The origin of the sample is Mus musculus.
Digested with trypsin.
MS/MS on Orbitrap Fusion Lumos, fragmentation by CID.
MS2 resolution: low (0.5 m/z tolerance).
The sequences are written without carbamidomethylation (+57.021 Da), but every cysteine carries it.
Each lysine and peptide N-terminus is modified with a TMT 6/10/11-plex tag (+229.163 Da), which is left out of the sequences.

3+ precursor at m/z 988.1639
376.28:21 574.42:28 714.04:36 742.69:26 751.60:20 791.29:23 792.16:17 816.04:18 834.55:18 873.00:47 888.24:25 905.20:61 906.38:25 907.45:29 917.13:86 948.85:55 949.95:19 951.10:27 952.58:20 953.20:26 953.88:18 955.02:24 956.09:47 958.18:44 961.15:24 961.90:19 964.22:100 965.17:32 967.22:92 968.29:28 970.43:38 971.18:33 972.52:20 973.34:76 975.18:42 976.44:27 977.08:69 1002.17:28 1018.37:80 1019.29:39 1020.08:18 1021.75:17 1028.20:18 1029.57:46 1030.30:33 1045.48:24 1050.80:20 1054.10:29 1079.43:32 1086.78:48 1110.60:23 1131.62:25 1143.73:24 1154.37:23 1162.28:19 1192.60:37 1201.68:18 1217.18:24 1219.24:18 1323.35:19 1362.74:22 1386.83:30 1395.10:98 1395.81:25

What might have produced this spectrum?
SHQVSFSYFNGFNSLLNNM[+15.9949]ELIR, near certain

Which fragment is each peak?
714.04 is b10++, 742.69 is b11++, 791.29 is y6+, 816.04 is b12++, 873.00 is b13++, 905.20 is y7+, 906.38 is y7+ M+1, 907.45 is b14-H2O++, 964.22 is b15-H2O++, 973.34 is b15++, 1018.37 is y8+, 1019.29 is y8+ M+1, 1029.57 is b16++, 1086.78 is b17++, 1131.62 is y9+, 1143.73 is b18++, 1201.68 is y10-NH3+, 1217.18 is b19++, 1395.10 is b22++